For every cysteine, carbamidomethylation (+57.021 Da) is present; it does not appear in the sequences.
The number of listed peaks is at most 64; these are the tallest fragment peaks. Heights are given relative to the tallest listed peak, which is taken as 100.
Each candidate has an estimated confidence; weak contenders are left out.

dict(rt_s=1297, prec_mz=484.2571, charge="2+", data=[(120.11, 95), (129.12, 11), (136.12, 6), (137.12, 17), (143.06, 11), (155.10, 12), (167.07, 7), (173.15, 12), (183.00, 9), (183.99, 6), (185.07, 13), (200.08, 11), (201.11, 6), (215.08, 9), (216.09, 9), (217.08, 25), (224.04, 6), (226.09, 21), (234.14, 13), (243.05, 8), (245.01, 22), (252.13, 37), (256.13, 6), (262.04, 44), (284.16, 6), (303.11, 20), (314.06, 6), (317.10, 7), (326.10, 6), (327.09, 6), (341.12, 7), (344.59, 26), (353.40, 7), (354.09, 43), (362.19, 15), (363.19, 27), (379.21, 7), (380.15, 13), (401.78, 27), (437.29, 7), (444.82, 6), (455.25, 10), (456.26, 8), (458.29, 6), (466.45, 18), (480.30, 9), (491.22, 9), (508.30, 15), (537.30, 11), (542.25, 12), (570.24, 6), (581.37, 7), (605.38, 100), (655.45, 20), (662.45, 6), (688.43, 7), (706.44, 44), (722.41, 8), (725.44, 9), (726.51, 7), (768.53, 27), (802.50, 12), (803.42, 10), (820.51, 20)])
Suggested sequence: FNTPQQPK(+8)
Conf.: 99%
Not ruled out: none close
Modifications: a heavy SILAC label on K8 | Calculated monoisotopic mass: 966.5014 Da | Explained intensity: 42% | Bond coverage: 7 of 7 | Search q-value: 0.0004 | Organism: Homo sapiens | Order not shown by the fragments: none
Peak assignments: y(1)-H2O 137.12, y(1) 155.10, a(2) or y(2)-H2O 234.14, b(2)-NH3 245.01, y(2) 252.13, b(2) 262.04, y(6)^2 354.09, y(3)-H2O 362.19, b(3) 363.19, y(3) 380.15, y(4)-NH3 491.22, y(4) 508.30, b(5)-H2O 570.24, y(5) 605.38, y(6) 706.44, y(7) 820.51

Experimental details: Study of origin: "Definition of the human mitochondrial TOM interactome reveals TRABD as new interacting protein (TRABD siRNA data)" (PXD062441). The analysed material came from Homo sapiens. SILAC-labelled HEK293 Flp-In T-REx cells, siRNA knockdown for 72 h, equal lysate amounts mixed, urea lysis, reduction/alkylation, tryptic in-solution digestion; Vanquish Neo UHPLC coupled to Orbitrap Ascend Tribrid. The sample: strain: HEK293 Flp-In T-REx; material: whole cell lysate; medium: SILAC DMEM high glucose with 10% dialyzed FBS; time: 72 h after siRNA transfection; silac mix: TRABD siRNA versus non-targeting siRNA. Proteins were cut into peptides with trypsin. The spectra come from Orbitrap Ascend, and fragmentation was by HCD. Fragment masses are of low resolution, good to about 0.5 m/z.